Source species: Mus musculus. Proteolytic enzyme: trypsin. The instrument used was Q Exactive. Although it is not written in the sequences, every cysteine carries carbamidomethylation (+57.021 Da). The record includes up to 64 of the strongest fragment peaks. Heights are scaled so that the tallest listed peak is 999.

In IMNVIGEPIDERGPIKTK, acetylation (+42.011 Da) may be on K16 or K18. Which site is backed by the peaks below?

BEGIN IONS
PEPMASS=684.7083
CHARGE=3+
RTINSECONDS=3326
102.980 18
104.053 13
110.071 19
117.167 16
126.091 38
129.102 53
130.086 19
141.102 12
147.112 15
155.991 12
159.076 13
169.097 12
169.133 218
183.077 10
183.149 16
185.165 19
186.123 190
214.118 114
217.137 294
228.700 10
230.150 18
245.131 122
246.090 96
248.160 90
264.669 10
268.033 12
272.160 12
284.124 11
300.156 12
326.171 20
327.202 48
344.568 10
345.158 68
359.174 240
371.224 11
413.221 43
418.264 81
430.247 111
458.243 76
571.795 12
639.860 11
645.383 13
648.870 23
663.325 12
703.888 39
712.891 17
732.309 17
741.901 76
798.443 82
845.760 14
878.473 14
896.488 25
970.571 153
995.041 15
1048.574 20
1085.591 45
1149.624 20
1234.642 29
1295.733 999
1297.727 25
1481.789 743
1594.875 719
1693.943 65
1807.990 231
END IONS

Judged by y1 at 147.112 and y2 at 248.160, the fit is to K16 and not to K18. Assigned site K16: IMNVIGEPIDERGPIK(ac)TK.

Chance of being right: 0.99
Ion assignments:
147.11	y1
248.16	y2
418.26	y3
970.57	y8
1085.59	y9
1295.73	y11
712.89	y12++
1481.79	y13
1594.88	y14
1693.94	y15
1807.99	y16
245.13	b2
359.17	b3
458.24	b4
129.10	y1-H2O
130.09	y1-NH3
230.15	y2-H2O
639.86	y11-NH3++
703.89	y12-H2O++
217.14	a2
430.25	a4
186.12	int NV-CO
214.12	int NV
246.09	int MN
272.16	int K(ac)T
284.12	int GEP
300.16	int IGE
326.17	int PID
327.20	int NVI
345.16	int MNV
104.05	imm M
126.09	imm K(ac)-NH3